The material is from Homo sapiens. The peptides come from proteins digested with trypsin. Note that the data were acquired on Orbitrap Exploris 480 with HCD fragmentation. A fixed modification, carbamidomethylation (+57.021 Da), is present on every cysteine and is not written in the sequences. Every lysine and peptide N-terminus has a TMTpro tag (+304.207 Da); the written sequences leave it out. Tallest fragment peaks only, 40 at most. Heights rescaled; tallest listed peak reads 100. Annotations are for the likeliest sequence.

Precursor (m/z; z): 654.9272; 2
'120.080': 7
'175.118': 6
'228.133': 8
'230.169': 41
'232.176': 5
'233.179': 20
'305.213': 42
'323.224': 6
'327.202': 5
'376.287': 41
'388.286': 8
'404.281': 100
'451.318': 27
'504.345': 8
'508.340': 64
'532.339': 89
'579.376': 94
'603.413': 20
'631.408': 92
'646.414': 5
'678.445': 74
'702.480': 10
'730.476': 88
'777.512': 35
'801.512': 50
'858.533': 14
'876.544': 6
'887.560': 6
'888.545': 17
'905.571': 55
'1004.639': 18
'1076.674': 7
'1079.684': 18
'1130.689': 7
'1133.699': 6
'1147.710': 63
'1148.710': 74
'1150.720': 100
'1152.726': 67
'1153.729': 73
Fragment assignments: y1 at 451.32, y2 at 508.34, y3 at 579.38, y4 at 678.45, y5 at 777.51, y6 at 905.57, b1 at 404.28, b2 at 532.34, b3 at 631.41, b4 at 730.48, b5 at 801.51, b6 at 858.53, y6-NH3 at 888.55, a1 at 376.29, a2 at 504.35, a3 at 603.41, a4 at 702.48, precursor-NH3(2+) at 646.41, internal QV at 228.13, internal QVV at 327.20, cleaved tag at 305.21
Sequence: VQVVAGK (confidence 0.99)
Formula: C47[13C]14H107N11[15N]4O15
Calculated monoisotopic mass: 1307.8422 Da
Cleavages seen: 6 of 6
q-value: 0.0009
Protein: Kininogen-1 (KNG1, P01042)
Order not fixed by the main ion series: none